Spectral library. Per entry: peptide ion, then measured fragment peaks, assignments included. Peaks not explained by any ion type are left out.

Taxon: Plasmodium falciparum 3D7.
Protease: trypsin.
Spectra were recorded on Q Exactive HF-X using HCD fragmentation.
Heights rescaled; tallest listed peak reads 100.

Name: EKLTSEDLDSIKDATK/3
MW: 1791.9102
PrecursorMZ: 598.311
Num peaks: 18
129.1027 100 y1-H2O
130.0869 15 y1-NH3
147.1132 19 y1
240.1348 42 b2-H2O
258.1461 7 b2
319.1982 10 y3
332.1090 9 internal SED
353.2189 11 b3-H2O
371.2350 13 b3
516.2413 19 b9 2+
661.3325 18 y12 2+
877.4608 17 y8
990.5526 11 y9
1031.4768 4 b9
1105.5662 6 y10
1106.5638 7 y10 13C
1234.6162 3 y11
1321.6484 5 y12
Confidence: very high, 99%

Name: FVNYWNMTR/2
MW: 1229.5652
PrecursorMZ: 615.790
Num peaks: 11
87.0561 33 N immonium
120.0813 100 F immonium
175.1194 67 y1
219.1497 66 a2
247.1451 18 b2
361.1878 13 b3
407.2074 5 y3
707.3286 26 y5
967.4146 4 y7-NH3
984.4351 45 y7
1083.5099 4 y8
Confidence: very high, 99%

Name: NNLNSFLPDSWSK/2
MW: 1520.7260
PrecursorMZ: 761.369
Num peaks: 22
120.0813 16 F immonium
129.1026 35 y1-H2O
147.1131 20 y1
212.0669 28 b2-NH3
229.0936 90 b2
234.1457 16 y2
300.1190 11 internal PDS
325.1503 21 b3-NH3
342.1785 31 b3
420.2256 7 y3
439.1959 6 b4-NH3
507.2566 20 y4
526.2305 6 b5-NH3
543.2511 5 b5
719.3361 100 y6
832.4217 25 y7
979.4913 15 y8
1048.5061 4 y9-H2O
1066.5251 21 y9
1163.5437 9 y10-NH3
1180.5725 26 y10
1276.6295 3 y11-NH3
Confidence: very high, 99%

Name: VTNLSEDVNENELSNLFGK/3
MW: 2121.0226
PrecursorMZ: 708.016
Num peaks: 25
173.1288 30 a2
204.1351 66 y2
244.0925 33 internal NE
297.1573 40 b3-H2O
315.1676 63 b3
332.1099 20 internal SED
351.2037 75 y3
400.2587 24 a4
428.2518 32 b4
464.2869 21 y4
498.2647 10 b5-NH3
515.2842 8 b5
578.3290 15 y5
626.3148 12 b6-H2O
665.3640 100 y6
741.3438 8 b7-H2O
759.3489 21 b7
778.4484 77 y7
840.4155 8 b8-H2O
858.4171 8 b8
907.4968 31 y8
972.4705 8 b9
1021.5288 30 y9
1264.6112 10 y11
1265.6112 10 y11 13C
Confidence: very high, 99%

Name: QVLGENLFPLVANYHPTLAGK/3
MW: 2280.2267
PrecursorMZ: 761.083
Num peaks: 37
171.1140 11 internal LG
183.1502 30 internal PL-CO
187.0719 17 internal GE
200.1404 100 a2
204.1367 15 y2
210.1250 14 b2-H2O
211.1453 28 internal PL
228.1351 43 b2
275.1724 14 y3
300.1571 12 internal LGE
301.1159 22 internal GEN
310.2132 16 internal PLV
324.1935 15 b3-NH3
341.2206 13 b3
414.1999 26 internal LGEN
499.2913 6 a5
510.2600 12 b5-NH3
527.2900 8 b5
586.3599 62 y6
623.3167 12 b6-H2O
624.3101 11 b6-NH3
690.8865 30 y13 2+
723.4249 21 y7
736.4008 20 b7-H2O
737.3921 25 b7-NH3
764.4288 18 y14 2+
883.4709 16 b8-H2O
886.4754 15 y8
942.4978 5 y17 2+
1000.5179 21 y9
1071.5630 53 y10
1093.5978 9 b10-H2O
1170.6302 28 y11
1283.7023 11 y12
1363.7438 7 y13-NH3
1380.7690 90 y13
1527.8499 17 y14
Confidence: very high, 99%

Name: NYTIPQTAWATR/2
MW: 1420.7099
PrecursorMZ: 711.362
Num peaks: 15
136.0761 21 Y immonium
250.1195 27 a2
278.1143 31 b2
361.1516 63 b3-H2O
379.1617 14 b3
465.7442 9 y8 2+
474.2353 7 b4-H2O
533.2827 2 y4
604.3219 2 y5
705.3691 5 y6
833.4267 3 y7
913.4481 3 y8-NH3
930.4819 100 y8
1043.5685 9 y9
1144.6147 14 y10
Confidence: very high, 99%